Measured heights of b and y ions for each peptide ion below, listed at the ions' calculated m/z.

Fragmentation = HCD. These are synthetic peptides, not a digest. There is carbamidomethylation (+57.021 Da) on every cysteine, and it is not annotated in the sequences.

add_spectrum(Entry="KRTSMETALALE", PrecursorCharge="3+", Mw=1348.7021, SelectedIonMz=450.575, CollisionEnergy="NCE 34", mass_to_charge=[148.060, 261.145, 367.187, 417.711, 453.229, 509.771, 604.324, 733.366, 834.414, 905.451, 1018.535, 1089.572], intensity=[100, 16, 3, 6, 38, 17, 2, 4, 2, 10, 3, 5], label=["y1", "y2", "b6++", "b7++", "b8++", "b9++", "b5", "b6", "b7", "b8", "b9", "b10"])

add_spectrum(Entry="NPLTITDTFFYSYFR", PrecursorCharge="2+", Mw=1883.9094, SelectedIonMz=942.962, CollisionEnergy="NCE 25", mass_to_charge=[175.119, 212.103, 322.187, 325.187, 426.235, 485.251, 539.319, 572.283, 640.366, 735.346, 755.393, 837.414, 856.441, 882.414, 885.940, 1029.483, 1130.531, 1150.578, 1245.557, 1346.605, 1459.689, 1560.737], intensity=[9, 25, 11, 57, 55, 11, 14, 27, 18, 25, 7, 2, 9, 34, 43, 27, 30, 7, 45, 100, 48, 45], label=["y1", "b2", "y2", "b3", "b4", "y3", "b5", "y4", "b6", "y5", "b7", "y13++", "b8", "y6", "y14++", "y7", "y8", "b10", "y9", "y10", "y11", "y12"])

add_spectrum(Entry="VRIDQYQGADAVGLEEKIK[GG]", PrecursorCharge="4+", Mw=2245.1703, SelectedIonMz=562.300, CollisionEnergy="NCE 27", mass_to_charge=[242.648, 256.177, 261.156, 306.677, 369.261, 380.714, 388.208, 437.256, 452.238, 465.766, 480.749, 484.288, 502.335, 515.301, 516.267, 550.819, 573.781, 608.333, 609.299, 612.346, 631.377, 643.851, 658.833, 664.341, 672.362, 687.344, 736.391, 743.886, 760.420, 775.410, 817.923, 873.504, 903.468, 930.525, 960.490, 1029.594, 1100.631, 1146.554, 1215.658, 1217.591, 1373.681], intensity=[1, 5, 21, 10, 2, 2, 12, 5, 9, 5, 12, 17, 13, 7, 2, 3, 10, 5, 8, 100, 26, 5, 2, 1, 14, 5, 9, 1, 43, 43, 2, 15, 11, 68, 6, 11, 2, 2, 1, 4, 1], label=["b4++", "b2", "y1", "b5++", "b3", "y5++", "b6++", "y6++", "b7++", "y7++", "b8++", "b4", "y3", "y8++", "b9++", "y9++", "b10++", "y10++", "b11++", "b5", "y4", "y11++", "b12++", "y17+++", "y12++", "b13++", "y13++", "b14++", "y5", "b6", "y14++", "y6", "b7", "y7", "b8", "y8", "y9", "b10", "y10", "b11", "b13"])

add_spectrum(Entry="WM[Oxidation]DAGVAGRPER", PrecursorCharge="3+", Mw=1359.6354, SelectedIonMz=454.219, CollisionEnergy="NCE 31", mass_to_charge=[175.119, 307.672, 334.122, 343.191, 392.725, 401.214, 421.236, 456.754, 514.268, 587.785, 614.337, 685.374, 841.464], intensity=[14, 3, 3, 9, 4, 9, 27, 92, 100, 60, 1, 3, 1], label=["y1", "y5++", "b2", "y6++", "y7++", "y3", "y8++", "y9++", "y10++", "y11++", "y5", "y6", "y8"])

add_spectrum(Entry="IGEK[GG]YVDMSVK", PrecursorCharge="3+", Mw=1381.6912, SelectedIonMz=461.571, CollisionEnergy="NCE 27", mass_to_charge=[147.113, 171.113, 246.181, 271.650, 290.144, 300.155, 333.213, 339.678, 353.182, 402.716, 464.254, 542.293, 579.281, 635.311, 678.349, 705.357, 804.425, 841.412], intensity=[15, 26, 6, 3, 2, 4, 14, 12, 3, 3, 28, 14, 100, 16, 40, 41, 3, 18], label=["y1", "b2", "y2", "b4++", "y5++", "b3", "y3", "y6++", "b5++", "b6++", "y4", "b4", "y5", "y10++", "y6", "b5", "b6", "y7"])

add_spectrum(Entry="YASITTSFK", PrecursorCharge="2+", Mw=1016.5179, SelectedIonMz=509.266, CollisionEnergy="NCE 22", mass_to_charge=[147.113, 235.108, 322.140, 381.213, 392.216, 435.224, 482.261, 583.309, 696.393, 783.425, 854.462], intensity=[1, 51, 8, 1, 2, 1, 4, 21, 11, 100, 18], label=["y1", "b2", "b3", "y3", "y7++", "b4", "y4", "y5", "y6", "y7", "y8"])

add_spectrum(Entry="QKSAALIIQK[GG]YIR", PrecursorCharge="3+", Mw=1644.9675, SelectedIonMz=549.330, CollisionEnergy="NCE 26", mass_to_charge=[175.119, 257.161, 288.203, 300.179, 344.193, 347.206, 356.721, 411.235, 413.263, 451.266, 467.777, 477.293, 486.267, 524.319, 580.861, 598.362, 599.351, 616.380, 651.898, 679.893, 693.404, 695.414, 712.435, 736.435, 759.462, 821.463, 825.519, 934.547, 953.578, 1047.631], intensity=[25, 1, 16, 4, 2, 8, 12, 22, 5, 36, 67, 1, 3, 18, 6, 7, 34, 4, 3, 3, 64, 71, 45, 6, 4, 100, 10, 58, 3, 8], label=["y1", "b2", "y2", "b6++", "b3", "y4++", "b7++", "y5++", "b8++", "y3", "y6++", "b9++", "b5", "y7++", "y8++", "b10++", "b6", "y9++", "y10++", "b11++", "y4", "y11++", "b7", "b12++", "y12++", "y5", "b8", "y6", "b9", "y7"])

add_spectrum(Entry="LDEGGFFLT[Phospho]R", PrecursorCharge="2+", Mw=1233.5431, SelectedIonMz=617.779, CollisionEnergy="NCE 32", mass_to_charge=[175.119, 229.118, 358.161, 616.285, 877.397, 1006.439, 1121.466], intensity=[46, 100, 17, 27, 50, 17, 38], label=["y1", "b2", "b3", "y4", "y7", "y8", "y9"])

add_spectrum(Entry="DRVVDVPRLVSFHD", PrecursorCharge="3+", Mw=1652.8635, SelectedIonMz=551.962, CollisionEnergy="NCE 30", mass_to_charge=[271.104, 272.135, 418.172, 469.264, 470.272, 485.759, 505.204, 525.806, 535.293, 575.341, 585.299, 592.807, 618.857, 642.341, 684.367, 691.875, 692.391, 717.357], intensity=[23, 2, 1, 7, 5, 3, 2, 2, 51, 3, 50, 2, 16, 3, 7, 4, 100, 3], label=["y2", "b2", "y3", "b8++", "b4", "y8++", "y4", "b9++", "y9++", "b10++", "b5", "y10++", "b11++", "y11++", "b6", "y12++", "b12++", "y6"])

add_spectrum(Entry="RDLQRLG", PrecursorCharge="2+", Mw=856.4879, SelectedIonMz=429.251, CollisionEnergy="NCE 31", mass_to_charge=[189.123, 257.143, 272.135, 335.193, 345.224, 385.219, 391.735, 473.283, 513.278, 586.367, 701.394], intensity=[31, 8, 51, 100, 9, 58, 7, 24, 57, 95, 78], label=["y2", "b4++", "b2", "b5++", "y3", "b3", "b6++", "y4", "b4", "y5", "y6"])

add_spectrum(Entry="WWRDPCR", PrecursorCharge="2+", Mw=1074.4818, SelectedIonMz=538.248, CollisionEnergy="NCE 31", mass_to_charge=[175.119, 335.150, 352.169, 373.166, 432.202, 445.208, 547.229, 644.294, 901.377], intensity=[14, 2, 2, 3, 100, 3, 2, 87, 4], label=["y1", "y2", "y5++", "b2", "y3", "y6++", "y4", "b4", "b6"])

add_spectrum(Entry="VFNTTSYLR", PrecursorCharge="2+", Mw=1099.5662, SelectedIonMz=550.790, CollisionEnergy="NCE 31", mass_to_charge=[175.119, 247.144, 288.203, 361.187, 451.266, 462.235, 538.298, 639.346, 740.394, 854.437, 1001.505], intensity=[5, 19, 2, 4, 4, 1, 17, 26, 31, 100, 18], label=["y1", "b2", "y2", "b3", "y3", "b4", "y4", "y5", "y6", "y7", "y8"])

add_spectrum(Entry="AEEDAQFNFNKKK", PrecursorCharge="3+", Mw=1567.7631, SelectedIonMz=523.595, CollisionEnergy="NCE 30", mass_to_charge=[147.113, 201.087, 275.208, 330.130, 389.732, 463.266, 517.346, 527.296, 562.814, 620.328, 664.414, 684.849, 749.370, 778.457, 925.525, 1053.584], intensity=[12, 41, 5, 3, 2, 10, 5, 11, 35, 44, 6, 100, 23, 12, 19, 4], label=["y1", "b2", "y2", "b3", "y6++", "y7++", "y4", "y8++", "y9++", "y10++", "y5", "y11++", "y12++", "y6", "y7", "y8"])

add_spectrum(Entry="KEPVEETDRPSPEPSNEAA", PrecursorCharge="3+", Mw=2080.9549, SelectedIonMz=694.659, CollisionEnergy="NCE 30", mass_to_charge=[161.092, 258.145, 542.767, 583.309, 588.262, 634.810, 635.289, 683.336, 685.813, 747.857, 796.384, 839.900, 896.921, 928.426, 961.442], intensity=[18, 14, 4, 3, 16, 8, 8, 4, 5, 100, 4, 22, 35, 3, 46], label=["y2", "b2", "b9++", "b5", "y6", "b11++", "y12++", "b12++", "y13++", "b13++", "b14++", "b15++", "b16++", "b8", "b17++"])